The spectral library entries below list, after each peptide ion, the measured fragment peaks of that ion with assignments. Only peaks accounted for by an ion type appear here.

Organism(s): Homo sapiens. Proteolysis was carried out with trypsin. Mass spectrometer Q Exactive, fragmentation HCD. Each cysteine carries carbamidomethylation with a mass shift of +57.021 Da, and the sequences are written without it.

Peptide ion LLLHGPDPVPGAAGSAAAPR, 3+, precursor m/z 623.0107
925.481 = 100 (y11); 629.335 = 75 (y7); 942.538 = 73 (b9); 463.244 = 70 (y11 2+); 828.430 = 63 (y10); 226.118 = 48 (internal PGA); 746.416 = 47 (b7); 700.370 = 38 (y8); 110.071 = 31 (imm(H)); 175.119 = 30 (y1)
914.543 = 28 (a9); 771.409 = 24 (y9); 843.474 = 23 (b8); 572.313 = 21 (y6); 414.245 = 18 (y4); 485.281 = 16 (y5); 297.155 = 14 (internal PGAA); 477.317 = 13 (b4); 534.338 = 12 (b5); 255.144 = 10 (y2-NH3)
272.171 = 10 (y2); 422.238 = 9 (b8 2+); 407.165 = 9 (internal HGPD)
Posterior probability: 0.99

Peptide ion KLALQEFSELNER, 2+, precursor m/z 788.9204
1335.653 = 100 (y11); 1151.531 = 86 (y9); 1023.472 = 73 (y8); 1264.616 = 59 (y10); 894.430 = 56 (y7); 1448.736 = 38 (y12); 747.362 = 30 (y6); 1134.506 = 20 (y9-NH3); 175.119 = 18 (y1); 780.408 = 16 (parent-NH3 2+)
531.288 = 16 (y4); 313.223 = 14 (b3); 398.312 = 13 (a4); 426.307 = 13 (b4); 779.914 = 10 (parent-H2O 2+); 1005.470 = 10 (y8-H2O); 660.330 = 9 (y5); 242.186 = 9 (b2); 224.176 = 8 (b2-H2O); 683.408 = 8 (b6)
185.128 = 8 (internal LA); 101.108 = 7 (a1); 1133.521 = 7 (y9-H2O); 295.213 = 7 (b3-H2O); 120.081 = 6 (imm(F)); 157.133 = 6 (internal LA-CO); 418.205 = 6 (y3); 101.071 = 6 (imm(Q)); 214.191 = 6 (a2); 554.365 = 6 (b5)
1318.630 = 6 (y11-NH3); 313.188 = 5 (internal ALQ); 296.197 = 5 (b3-NH3); 242.150 = 5 (internal LQ); 830.475 = 5 (b7); 225.160 = 5 (b2-NH3); 537.339 = 4 (b5-NH3); 285.228 = 4 (a3); 567.264 = 4 (y9-H2O 2+); 258.109 = 3 (internal QE)
401.178 = 3 (y3-NH3); 1159.632 = 3 (b10); 304.161 = 3 (y2); 442.230 = 3 (internal ALQE); 655.410 = 3 (a6); 408.296 = 3 (b4-H2O); 298.213 = 3 (internal LAL); 1402.714 = 2 (b12); 802.482 = 2 (a7); 536.355 = 2 (b5-H2O)
Posterior probability: 0.99

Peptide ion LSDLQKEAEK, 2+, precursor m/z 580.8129
524.269 = 100 (y9 2+); 960.499 = 74 (y8); 1047.529 = 69 (y9); 316.150 = 54 (b3); 173.128 = 51 (a2); 129.102 = 50 (y1-H2O); 480.753 = 49 (y8 2+); 147.113 = 48 (y1); 732.387 = 47 (y6); 604.329 = 46 (y5)
201.123 = 43 (b2); 845.470 = 39 (y7); 130.086 = 28 (y1-NH3); 423.239 = 25 (y7 2+); 298.139 = 24 (b3-H2O); 476.234 = 24 (y4); 347.192 = 23 (y3); 715.363 = 17 (y6-NH3); 458.223 = 15 (y4-H2O); 258.145 = 15 (y2-H2O)
1014.507 = 14 (b9); 571.803 = 13 (parent-H2O 2+); 401.239 = 13 (a4); 714.377 = 13 (y6-H2O); 885.465 = 13 (b8); 276.155 = 11 (y2); 814.427 = 10 (b7); 101.071 = 10 (imm(Q)); 943.478 = 9 (y8-NH3); 429.234 = 9 (b4)
515.263 = 8 (y9-H2O 2+); 1029.518 = 8 (y9-H2O); 242.149 = 8 (internal LQ); 444.209 = 8 (internal SDLQ); 183.113 = 8 (b2-H2O); 471.752 = 8 (y8-H2O 2+); 557.294 = 7 (b5); 796.420 = 7 (b7-H2O); 229.118 = 6 (internal DL); 357.176 = 6 (internal DLQ)
942.489 = 6 (y8-H2O); 586.320 = 5 (y5-H2O); 102.055 = 5 (imm(E)); 358.184 = 5 (y6-NH3 2+); 329.182 = 5 (y3-H2O); 257.161 = 4 (internal QK)
Posterior probability: 0.99